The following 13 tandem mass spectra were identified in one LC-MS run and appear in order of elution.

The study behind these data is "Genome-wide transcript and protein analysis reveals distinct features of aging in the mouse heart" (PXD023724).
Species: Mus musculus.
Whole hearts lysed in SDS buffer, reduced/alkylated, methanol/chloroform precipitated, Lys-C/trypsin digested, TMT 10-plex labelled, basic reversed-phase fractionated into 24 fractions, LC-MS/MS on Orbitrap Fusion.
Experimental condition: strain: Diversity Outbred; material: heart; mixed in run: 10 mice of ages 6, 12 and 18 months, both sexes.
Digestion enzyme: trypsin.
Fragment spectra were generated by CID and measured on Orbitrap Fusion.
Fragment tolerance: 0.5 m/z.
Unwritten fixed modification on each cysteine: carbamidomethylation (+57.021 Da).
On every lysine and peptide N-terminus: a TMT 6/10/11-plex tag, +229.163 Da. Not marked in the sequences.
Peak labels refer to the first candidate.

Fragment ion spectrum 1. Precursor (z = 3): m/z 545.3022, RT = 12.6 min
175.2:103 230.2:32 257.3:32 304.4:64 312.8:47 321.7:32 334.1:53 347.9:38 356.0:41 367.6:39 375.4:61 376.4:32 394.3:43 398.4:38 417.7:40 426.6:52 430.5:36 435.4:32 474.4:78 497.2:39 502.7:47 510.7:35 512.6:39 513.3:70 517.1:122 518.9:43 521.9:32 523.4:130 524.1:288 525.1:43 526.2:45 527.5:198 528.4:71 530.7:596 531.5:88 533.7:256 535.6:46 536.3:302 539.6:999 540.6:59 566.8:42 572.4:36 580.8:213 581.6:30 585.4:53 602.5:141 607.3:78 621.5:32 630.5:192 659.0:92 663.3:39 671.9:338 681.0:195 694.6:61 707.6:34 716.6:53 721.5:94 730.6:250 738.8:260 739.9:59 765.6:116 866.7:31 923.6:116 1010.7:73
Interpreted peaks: 175.2 (y1) | 257.3 (y2-NH3) | 312.8 (b3 2+) | 375.4 (y3) | 435.4 (b6 2+) | 474.4 (y4) | 517.1 (b7 2+) | 539.6 (parent-H2O 3+) | 580.8 (b8 2+) | 585.4 (y5-NH3) | 602.5 (y5) | 630.5 (b9 2+) | 671.9 (b10-H2O 2+) | 681.0 (b10 2+) | 721.5 (b11-H2O 2+) | 730.6 (b11 2+) | 765.6 (y6) | 866.7 (y7) | 923.6 (y8) | 1010.7 (y9)
Top hit: RTHSGTYQVTVR
Est. probability: 0.99
Elemental formula: C67[13C]4H117N22[15N]O21
Share of listed intensity explained: 46%
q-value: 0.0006
Protein's organism: Mus musculus
Order not shown by the fragments: R1-H3

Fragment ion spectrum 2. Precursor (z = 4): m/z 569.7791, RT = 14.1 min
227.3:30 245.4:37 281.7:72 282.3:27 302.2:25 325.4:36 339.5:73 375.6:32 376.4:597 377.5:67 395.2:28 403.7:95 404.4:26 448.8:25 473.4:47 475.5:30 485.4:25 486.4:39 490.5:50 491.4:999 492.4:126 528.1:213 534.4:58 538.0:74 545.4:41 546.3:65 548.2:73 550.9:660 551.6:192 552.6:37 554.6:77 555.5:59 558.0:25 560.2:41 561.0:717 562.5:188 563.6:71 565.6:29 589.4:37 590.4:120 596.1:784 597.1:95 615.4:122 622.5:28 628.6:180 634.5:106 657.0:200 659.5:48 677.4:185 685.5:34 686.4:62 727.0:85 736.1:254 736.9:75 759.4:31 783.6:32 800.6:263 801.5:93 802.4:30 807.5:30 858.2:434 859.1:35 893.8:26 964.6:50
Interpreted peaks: 376.4 (y1) | 377.5 (y1 M+1) | 403.7 (y5 2+) | 473.4 (y2-H2O) | 491.4 (y2) | 492.4 (y2 M+1) | 550.9 (b7 2+) | 562.5 (y3) | 563.6 (y3 M+1) | 590.4 (b8-H2O 2+) | 615.4 (a3) | 657.0 (b9 2+) | 659.5 (y4-H2O) | 677.4 (y4) | 685.5 (b10 2+) | 727.0 (b11-H2O 2+) | 736.1 (b11 2+) | 800.6 (b12 2+) | 858.2 (b13 2+) | 964.6 (y7)
Top hit: QREEQAEPDGTEDADK
Est. probability: 0.99
Elemental formula: C87[13C]8H152N24[15N]2O38
Share of listed intensity explained: 54%
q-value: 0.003
Protein's organism: Mus musculus
Order not shown by the fragments: Q1-E7, P8-D9

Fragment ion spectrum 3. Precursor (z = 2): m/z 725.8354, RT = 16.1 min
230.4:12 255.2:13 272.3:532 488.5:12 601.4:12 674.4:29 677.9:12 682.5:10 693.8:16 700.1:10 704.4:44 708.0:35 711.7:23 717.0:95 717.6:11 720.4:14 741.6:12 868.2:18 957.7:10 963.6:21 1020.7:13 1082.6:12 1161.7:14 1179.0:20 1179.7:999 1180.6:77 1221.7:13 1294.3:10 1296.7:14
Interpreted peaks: 272.3 (y2) | 704.4 (y6-NH3) | 717.0 (parent-H2O 2+) | 963.6 (y8) | 1179.7 (b8) | 1180.6 (b8 M+1)
Top hit: EEIECSSDPR
Est. probability: 0.90
Elemental formula: C55[13C]4H96N15[15N]O24S
Share of listed intensity explained: 84%
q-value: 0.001
Protein's organism: Mus musculus
Order not shown by the fragments: E1-E2, I3-D8, P9-R10

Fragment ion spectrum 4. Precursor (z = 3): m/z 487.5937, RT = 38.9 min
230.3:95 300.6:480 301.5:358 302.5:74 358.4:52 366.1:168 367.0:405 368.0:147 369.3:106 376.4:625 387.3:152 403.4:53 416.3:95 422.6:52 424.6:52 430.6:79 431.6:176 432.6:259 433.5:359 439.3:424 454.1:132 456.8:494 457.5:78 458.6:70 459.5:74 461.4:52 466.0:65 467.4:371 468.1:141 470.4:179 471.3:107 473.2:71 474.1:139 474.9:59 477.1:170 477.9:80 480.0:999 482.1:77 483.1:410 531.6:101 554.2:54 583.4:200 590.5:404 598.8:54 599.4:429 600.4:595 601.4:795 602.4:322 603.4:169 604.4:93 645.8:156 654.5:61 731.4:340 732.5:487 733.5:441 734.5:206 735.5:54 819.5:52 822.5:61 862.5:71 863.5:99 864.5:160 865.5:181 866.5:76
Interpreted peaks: 300.6 (y5 2+) | 366.1 (y6 2+ or b5 2+) | 430.6 (y7 2+) | 461.4 (a3) | 599.4 (y5) | 731.4 (b5) | 862.5 (b6)
Top hit: ASTIEMPQQAR
Est. probability: 0.85
Other possibilities: something unlisted - 0.15
Elemental formula: C58[13C]4H106N17[15N]O20S
Share of listed intensity explained: 12%
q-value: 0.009
Protein's organism: Mus musculus
Order not shown by the fragments: A1-I4, P7-R11

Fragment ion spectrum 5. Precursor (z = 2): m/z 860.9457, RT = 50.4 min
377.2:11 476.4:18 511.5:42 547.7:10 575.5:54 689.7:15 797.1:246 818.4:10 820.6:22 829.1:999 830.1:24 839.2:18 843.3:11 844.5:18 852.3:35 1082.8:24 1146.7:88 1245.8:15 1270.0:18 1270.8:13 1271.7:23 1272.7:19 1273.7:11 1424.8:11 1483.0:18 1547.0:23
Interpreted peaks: 575.5 (b3) | 852.3 (parent-H2O 2+) | 1146.7 (y10) | 1547.0 (b12)
Top hit: M(+15.99)VVPSM(+15.99)ANQVIDR
Est. probability: 0.90
Elemental formula: C69[13C]4H126N19[15N]O23S2
Share of listed intensity explained: 11%
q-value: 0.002
Protein's organism: Mus musculus
Order not shown by the fragments: M1-V3, P4-D12

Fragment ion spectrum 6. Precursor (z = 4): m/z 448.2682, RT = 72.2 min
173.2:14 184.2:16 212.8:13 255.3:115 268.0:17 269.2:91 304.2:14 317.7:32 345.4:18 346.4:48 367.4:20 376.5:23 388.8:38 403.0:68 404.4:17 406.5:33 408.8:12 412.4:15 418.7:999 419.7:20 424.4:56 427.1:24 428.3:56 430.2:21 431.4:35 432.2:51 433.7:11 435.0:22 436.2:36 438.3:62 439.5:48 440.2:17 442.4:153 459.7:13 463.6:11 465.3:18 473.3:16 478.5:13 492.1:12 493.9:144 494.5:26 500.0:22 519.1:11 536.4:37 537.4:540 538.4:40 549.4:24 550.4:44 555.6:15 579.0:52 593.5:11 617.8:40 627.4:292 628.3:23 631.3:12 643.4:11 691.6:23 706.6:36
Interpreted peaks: 255.3 (y2-NH3) | 269.2 (b3 2+) | 418.7 (y12 3+) | 424.4 (b2) | 428.3 (y3) | 431.4 (b7 2+) | 493.9 (y9 2+) | 537.4 (b3) | 538.4 (b3 M+1) | 550.4 (y10 2+) | 579.0 (y11 2+) | 627.4 (y12 2+) | 691.6 (b5)
Top hit: HGLPGIGLSTSLRPR
Est. probability: 0.99
Elemental formula: C76[13C]4H137N24[15N]O21
Share of listed intensity explained: 67%
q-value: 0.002
Protein's organism: Mus musculus
Order not shown by the fragments: H1-G2, L8-L12, R13-R15

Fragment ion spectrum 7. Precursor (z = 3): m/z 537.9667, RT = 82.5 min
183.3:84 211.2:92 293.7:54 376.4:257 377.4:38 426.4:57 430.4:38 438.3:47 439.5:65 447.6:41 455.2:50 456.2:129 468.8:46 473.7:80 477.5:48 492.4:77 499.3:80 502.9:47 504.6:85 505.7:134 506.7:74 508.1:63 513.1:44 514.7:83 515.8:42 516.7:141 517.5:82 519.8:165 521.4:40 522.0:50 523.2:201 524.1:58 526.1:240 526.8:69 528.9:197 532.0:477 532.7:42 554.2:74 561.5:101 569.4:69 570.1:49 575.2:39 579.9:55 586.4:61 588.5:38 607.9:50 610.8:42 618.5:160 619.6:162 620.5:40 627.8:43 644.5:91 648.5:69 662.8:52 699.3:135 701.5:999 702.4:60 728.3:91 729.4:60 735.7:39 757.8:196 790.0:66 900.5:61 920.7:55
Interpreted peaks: 473.7 (b7-H2O 2+ or y9-H2O 2+) | 517.5 (b8-H2O 2+ or y10-H2O 2+) | 526.1 (y10 2+ or b8 2+) | 532.0 (parent-H2O 3+) | 561.5 (y5 or b3) | 619.6 (b10 2+)
Top hit: ALFSQTSSSVSLR
Est. probability: 0.90
Elemental formula: C67[13C]4H119N18[15N]O23
Share of listed intensity explained: 17%
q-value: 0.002
Order not shown by the fragments: A1-V10, S11-R13

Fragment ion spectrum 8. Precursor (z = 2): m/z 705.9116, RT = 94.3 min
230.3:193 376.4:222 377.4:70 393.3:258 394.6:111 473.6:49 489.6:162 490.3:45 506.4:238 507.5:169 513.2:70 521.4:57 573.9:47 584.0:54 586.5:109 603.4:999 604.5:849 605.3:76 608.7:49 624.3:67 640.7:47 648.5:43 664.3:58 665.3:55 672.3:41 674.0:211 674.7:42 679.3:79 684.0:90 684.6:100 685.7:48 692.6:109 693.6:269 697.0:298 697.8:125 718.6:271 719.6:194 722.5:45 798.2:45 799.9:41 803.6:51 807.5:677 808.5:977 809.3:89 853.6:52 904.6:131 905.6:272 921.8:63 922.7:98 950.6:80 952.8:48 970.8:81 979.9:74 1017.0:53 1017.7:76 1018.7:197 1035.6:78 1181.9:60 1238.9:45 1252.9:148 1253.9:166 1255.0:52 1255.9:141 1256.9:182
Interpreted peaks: 376.4 (y1 or y4 2+) | 393.3 (b1) | 506.4 (b2) | 603.4 (b3) | 604.5 (y3) | 605.3 (y3 M+1) | 697.0 (parent-H2O 2+) | 807.5 (b5) | 808.5 (y5) | 904.6 (b6) | 905.6 (y6) | 1017.7 (b7-H2O) | 1018.7 (y7) | 1035.6 (b7)
Top hit: YLPGFPMK
Est. probability: 0.98
Elemental formula: C63[13C]8H109N11[15N]2O14S
Share of listed intensity explained: 53%
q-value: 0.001
Protein's organism: Mus musculus
Order not shown by the fragments: G4-F5

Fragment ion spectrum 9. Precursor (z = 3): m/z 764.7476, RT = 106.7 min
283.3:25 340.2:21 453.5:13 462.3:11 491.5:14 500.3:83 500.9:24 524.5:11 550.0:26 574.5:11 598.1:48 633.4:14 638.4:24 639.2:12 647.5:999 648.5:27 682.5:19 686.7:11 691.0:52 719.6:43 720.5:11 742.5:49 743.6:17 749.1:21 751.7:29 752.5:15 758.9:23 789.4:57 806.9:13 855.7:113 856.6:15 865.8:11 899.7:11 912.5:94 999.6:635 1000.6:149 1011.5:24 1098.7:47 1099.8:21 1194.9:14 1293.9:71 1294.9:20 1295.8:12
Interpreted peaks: 500.3 (y9 2+) | 550.0 (y10 2+) | 598.1 (b10 2+) | 638.4 (b11-H2O 2+) | 647.5 (b11 2+) | 691.0 (y13 2+) | 719.6 (y14 2+) | 742.5 (b5) | 743.6 (b5 M+1) | 758.9 (parent-H2O 3+) | 789.4 (y7) | 855.7 (b6) | 856.6 (b6 M+1) | 912.5 (b7) | 999.6 (y9) | 1000.6 (y9 M+1) | 1098.7 (y10) | 1099.8 (y10 M+1) | 1293.9 (b11) | 1294.9 (b11 M+1)
Top hit: QGVEVLGPGQVPLPTEAESR
Est. probability: 0.90
Elemental formula: C97[13C]4H167N26[15N]O33
Share of listed intensity explained: 87%
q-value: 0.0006
Protein's organism: Mus musculus
Order not shown by the fragments: Q1-V5, P8-Q10, P12-L13, P14-R20

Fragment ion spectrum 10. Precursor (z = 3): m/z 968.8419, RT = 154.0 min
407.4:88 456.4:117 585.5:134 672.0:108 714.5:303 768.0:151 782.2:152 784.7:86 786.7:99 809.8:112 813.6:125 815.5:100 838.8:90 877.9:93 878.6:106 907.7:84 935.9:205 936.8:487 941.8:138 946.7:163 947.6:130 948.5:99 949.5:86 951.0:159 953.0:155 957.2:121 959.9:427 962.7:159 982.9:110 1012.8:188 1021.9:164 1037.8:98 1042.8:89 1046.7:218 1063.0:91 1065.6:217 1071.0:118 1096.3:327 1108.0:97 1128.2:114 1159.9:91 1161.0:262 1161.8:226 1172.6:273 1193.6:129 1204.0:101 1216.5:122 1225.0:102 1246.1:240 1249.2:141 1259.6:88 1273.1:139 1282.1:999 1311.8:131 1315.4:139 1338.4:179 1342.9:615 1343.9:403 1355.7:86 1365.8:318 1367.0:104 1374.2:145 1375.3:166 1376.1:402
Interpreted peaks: 456.4 (b2) | 585.5 (b3) | 672.0 (y13 2+) | 714.5 (b4) | 782.2 (b11 2+) | 813.6 (b5) | 941.8 (b6) | 962.7 (y9) | 982.9 (y18 2+) | 1012.8 (b7) | 1021.9 (b16 2+) | 1046.7 (y19 2+) | 1096.3 (y20 2+) | 1161.0 (y21 2+) | 1172.6 (b8) | 1282.1 (y23 2+) | 1315.4 (b22 2+) | 1342.9 (y13) | 1343.9 (y13 M+1) | 1365.8 (b23 2+)
Top hit: LLEEVQACFSRPPSVVVSCAGITR
Est. probability: 0.99
Elemental formula: C123[13C]4H211N34[15N]O38S2
Share of listed intensity explained: 45%
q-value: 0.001
Protein's organism: Mus musculus
Order not shown by the fragments: F9-R11, P12-V15, V17-I22

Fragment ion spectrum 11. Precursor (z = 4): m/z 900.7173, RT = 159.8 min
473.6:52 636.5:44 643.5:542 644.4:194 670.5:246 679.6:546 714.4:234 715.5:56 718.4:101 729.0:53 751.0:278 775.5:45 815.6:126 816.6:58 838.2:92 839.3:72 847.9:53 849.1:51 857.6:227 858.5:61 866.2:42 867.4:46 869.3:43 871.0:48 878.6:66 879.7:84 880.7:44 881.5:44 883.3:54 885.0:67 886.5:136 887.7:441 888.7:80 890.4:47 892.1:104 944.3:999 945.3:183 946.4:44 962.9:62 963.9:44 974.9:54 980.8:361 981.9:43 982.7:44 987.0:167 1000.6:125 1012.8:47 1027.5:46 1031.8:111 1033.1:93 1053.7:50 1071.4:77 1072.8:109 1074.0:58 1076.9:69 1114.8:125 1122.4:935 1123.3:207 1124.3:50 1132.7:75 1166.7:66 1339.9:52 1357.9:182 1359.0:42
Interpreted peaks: 643.5 (y5) | 644.4 (y5 M+1) | 679.6 (y12 2+) | 714.4 (y6) | 715.5 (y6 M+1) | 815.6 (y7) | 816.6 (y7 M+1) | 838.2 (b13 2+) | 857.6 (y15 2+) | 887.7 (b14 2+) | 944.3 (b15 2+ or y8) | 1031.8 (y9) | 1072.8 (b17 2+) | 1114.8 (y10-H2O) | 1122.4 (b18 2+) | 1132.7 (y10) | 1357.9 (y12) | 1359.0 (y12 M+1)
Top hit: VTVEPSPELHVWAVLPCVPQTSETAPLEER
Est. probability: 0.90
Elemental formula: C158[13C]4H256N39[15N]O50S
Share of listed intensity explained: 57%
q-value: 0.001
Protein's organism: Mus musculus
Order not shown by the fragments: V1-A13, P16-C17, P19-Q20, S22-E23, P26-R30

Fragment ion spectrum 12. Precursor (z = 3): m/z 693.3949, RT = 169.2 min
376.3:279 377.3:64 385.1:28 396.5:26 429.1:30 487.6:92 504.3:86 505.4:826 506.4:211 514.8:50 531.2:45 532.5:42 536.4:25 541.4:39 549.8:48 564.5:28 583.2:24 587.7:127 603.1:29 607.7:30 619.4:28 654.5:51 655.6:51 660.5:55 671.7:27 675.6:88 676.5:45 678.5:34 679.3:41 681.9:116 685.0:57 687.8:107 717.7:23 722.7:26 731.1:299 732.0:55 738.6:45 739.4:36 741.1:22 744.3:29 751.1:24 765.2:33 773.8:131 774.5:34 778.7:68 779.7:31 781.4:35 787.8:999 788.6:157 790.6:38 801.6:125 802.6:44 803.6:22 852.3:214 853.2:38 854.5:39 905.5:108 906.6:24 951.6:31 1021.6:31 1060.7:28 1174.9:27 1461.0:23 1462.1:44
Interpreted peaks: 376.3 (y1) | 377.3 (y1 M+1) | 505.4 (y2) | 506.4 (y2 M+1) | 541.4 (b3) | 587.7 (b9 2+) | 654.5 (b4) | 675.6 (y4) | 676.5 (y4 M+1) | 687.8 (parent-H2O 3+) | 731.1 (b12 2+) | 787.8 (b13 2+) | 790.6 (y5) | 801.6 (b5) | 802.6 (b5 M+1) | 852.3 (b14 2+) | 905.5 (y6) | 906.6 (y6 M+1) | 1060.7 (b8) | 1461.0 (b12)
Top hit: VVLLFSDGLDDGIEK
Est. probability: 0.99
Elemental formula: C89[13C]8H158N18[15N]2O29
Share of listed intensity explained: 65%
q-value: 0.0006
Protein's organism: Mus musculus
Order not shown by the fragments: V1-L3, S6-G8

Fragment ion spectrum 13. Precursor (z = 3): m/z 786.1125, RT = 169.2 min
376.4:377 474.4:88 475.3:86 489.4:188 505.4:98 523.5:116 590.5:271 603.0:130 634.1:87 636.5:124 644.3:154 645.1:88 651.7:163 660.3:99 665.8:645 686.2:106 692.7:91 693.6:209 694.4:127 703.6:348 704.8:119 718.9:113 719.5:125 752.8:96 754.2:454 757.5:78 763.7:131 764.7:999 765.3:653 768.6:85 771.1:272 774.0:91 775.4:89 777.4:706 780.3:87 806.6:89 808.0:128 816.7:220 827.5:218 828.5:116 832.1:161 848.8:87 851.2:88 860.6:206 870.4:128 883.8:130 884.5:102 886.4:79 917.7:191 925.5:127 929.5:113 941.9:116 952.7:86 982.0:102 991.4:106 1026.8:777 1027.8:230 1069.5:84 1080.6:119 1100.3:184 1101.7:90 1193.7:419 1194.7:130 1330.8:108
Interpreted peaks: 376.4 (y1) | 474.4 (b2) | 489.4 (y2) | 590.5 (y3) | 665.8 (b8 2+) | 703.6 (y4) | 704.8 (y4 M+1) | 771.1 (b10 2+) | 780.3 (parent-H2O 3+) | 816.7 (y5) | 827.5 (b11 2+) | 952.7 (b5) | 991.4 (b14 2+) | 1026.8 (y7) | 1027.8 (y7 M+1) | 1080.6 (b6) | 1193.7 (b7) | 1194.7 (b7 M+1) | 1330.8 (b8)
Top hit: EDWYEQLHPLILTLK
Est. probability: 0.99
Elemental formula: C106[13C]8H176N22[15N]2O29
Share of listed intensity explained: 39%
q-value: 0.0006
Protein's organism: Mus musculus
Order not shown by the fragments: E1-D2, W3-E5, P9-L10